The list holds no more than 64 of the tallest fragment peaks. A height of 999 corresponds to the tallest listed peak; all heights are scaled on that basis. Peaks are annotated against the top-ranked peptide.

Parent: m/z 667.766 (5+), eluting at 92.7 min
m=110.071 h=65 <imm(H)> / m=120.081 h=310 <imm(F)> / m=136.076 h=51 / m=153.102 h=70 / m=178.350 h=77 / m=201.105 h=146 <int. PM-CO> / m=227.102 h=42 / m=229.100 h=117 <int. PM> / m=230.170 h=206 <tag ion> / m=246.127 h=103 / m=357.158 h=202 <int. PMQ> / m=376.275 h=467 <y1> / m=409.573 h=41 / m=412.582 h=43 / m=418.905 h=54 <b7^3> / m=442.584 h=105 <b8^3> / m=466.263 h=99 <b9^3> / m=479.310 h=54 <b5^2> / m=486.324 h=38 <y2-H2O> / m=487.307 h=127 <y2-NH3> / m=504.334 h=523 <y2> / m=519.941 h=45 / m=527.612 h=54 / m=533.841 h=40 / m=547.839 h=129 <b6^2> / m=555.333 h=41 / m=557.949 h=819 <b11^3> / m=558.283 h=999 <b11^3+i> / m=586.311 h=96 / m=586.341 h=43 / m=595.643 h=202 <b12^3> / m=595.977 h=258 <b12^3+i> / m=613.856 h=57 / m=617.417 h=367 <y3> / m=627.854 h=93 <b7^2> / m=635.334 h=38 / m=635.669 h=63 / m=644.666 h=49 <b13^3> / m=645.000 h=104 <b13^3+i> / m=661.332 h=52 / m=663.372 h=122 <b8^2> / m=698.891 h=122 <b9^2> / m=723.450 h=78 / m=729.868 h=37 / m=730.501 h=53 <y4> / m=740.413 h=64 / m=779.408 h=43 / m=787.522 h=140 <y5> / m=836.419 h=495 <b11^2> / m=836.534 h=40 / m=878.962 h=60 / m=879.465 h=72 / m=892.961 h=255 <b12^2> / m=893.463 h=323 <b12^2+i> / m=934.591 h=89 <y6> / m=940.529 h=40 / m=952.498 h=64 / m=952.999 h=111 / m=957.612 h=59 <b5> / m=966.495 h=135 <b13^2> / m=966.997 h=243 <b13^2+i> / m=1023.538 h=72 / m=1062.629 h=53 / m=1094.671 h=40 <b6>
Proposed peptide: (+229.16)-K(+229.16)VEAAHC(+57.02)AAC(+57.02)DLFIPMQFGIIQK(+229.16) - 99%
Elemental formula: C142[13C]12H247N34[15N]3O38S3
Calculated monoisotopic mass: 3333.8009 Da
Explained intensity: 82%
Cleavages seen: 14 of 22

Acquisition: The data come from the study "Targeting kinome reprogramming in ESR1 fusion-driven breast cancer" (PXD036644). The study's record names Homo sapiens and Mus musculus. Conditions of this sample: material: patient-derived xenograft tumor; clinical group: ER-positive breast cancer; fraction: 04. Protease used: trypsin. MS/MS on LTQ Orbitrap, fragmentation by HCD.